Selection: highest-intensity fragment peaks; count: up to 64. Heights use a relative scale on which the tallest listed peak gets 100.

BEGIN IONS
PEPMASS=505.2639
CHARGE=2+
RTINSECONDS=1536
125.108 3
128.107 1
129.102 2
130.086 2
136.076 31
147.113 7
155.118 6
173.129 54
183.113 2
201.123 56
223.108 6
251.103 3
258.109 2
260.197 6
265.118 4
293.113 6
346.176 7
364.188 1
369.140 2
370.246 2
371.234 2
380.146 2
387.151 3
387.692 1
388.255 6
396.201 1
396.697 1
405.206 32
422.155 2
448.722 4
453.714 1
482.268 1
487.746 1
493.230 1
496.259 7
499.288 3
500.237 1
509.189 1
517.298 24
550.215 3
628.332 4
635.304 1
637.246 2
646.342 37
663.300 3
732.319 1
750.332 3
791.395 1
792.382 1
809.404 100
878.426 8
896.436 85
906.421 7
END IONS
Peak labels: 147.11 = y1 +K; 260.20 = y2 +L; 388.26 = y3 +Q; 517.30 = y4 +E; 646.34 = y5 +E; 809.40 = y6 +Y; 405.21 = y6(2+); 896.44 = y7 +S; 448.72 = y7(2+); 201.12 = b2 +LS; 364.19 = b3 +Y; 493.23 = b4 +E; 750.33 = b6 +EQ; 129.10 = y1-H2O; 130.09 = y1-NH3; 370.25 = y3-H2O; 499.29 = y4-H2O; 628.33 = y5-H2O; 791.40 = y6-H2O; 792.38 = y6-NH3; 396.20 = y6-H2O(2+); 396.70 = y6-NH3(2+); 878.43 = y7-H2O; 183.11 = b2-H2O; 346.18 = b3-H2O; 732.32 = b6-H2O; 173.13 = a2; 496.26 = p-H2O(2+); 223.11 = internal-SY-CO; 251.10 = internal-SY; 258.11 = internal-EQ; 265.12 = internal-YE-CO; 293.11 = internal-YE; 369.14 = internal-EEQ-H2O; 380.15 = internal-SYE; 387.15 = internal-EEQ; 422.16 = internal-YEE; 500.24 = internal-EEQL; 509.19 = internal-SYEE; 550.22 = internal-YEEQ; 136.08 = imm(Y)
Interpretation: LSYEEQLK, probability 0.99
Chemical formula: C45H72N10O16 | Calculated mass: 1008.5128 Da | Mass error: +0.5 ppm | Intensity explained: 95% | Backbone bonds with an ion: 7 of 7 | Order not fixed by the main ion series: none

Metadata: Experimental condition: run type: standard. Tandem mass spectra were obtained by HCD. These are synthetic peptides, not a digest.